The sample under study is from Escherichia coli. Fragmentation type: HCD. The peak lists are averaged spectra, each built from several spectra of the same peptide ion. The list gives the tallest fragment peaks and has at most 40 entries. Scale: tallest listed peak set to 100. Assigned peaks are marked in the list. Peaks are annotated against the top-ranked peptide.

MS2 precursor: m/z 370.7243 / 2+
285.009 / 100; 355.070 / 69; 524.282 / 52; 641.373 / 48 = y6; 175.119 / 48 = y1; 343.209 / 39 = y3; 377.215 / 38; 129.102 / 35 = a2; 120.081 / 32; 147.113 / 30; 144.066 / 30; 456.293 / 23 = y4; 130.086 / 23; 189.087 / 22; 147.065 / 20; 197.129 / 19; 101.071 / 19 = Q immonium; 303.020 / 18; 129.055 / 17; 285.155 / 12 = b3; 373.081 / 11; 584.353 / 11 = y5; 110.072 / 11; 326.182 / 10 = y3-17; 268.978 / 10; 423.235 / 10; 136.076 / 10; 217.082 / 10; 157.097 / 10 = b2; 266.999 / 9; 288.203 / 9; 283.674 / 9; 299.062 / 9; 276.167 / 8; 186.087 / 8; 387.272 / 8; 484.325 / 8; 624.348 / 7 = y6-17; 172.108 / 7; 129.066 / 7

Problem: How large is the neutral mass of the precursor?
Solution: 739.434 Da = 2 × (m/z − 1.00728).

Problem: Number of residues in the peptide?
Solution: A total of 7 residues.

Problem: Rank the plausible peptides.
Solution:
1. VGQLPAR - 99%

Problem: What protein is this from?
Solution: 6-phospho-beta-glucosidase (chbF, P17411), residues 90 to 96.

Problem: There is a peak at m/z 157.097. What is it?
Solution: m/z 157.097 is due to b2, that is, the first 2 residues (VG), charge 1+.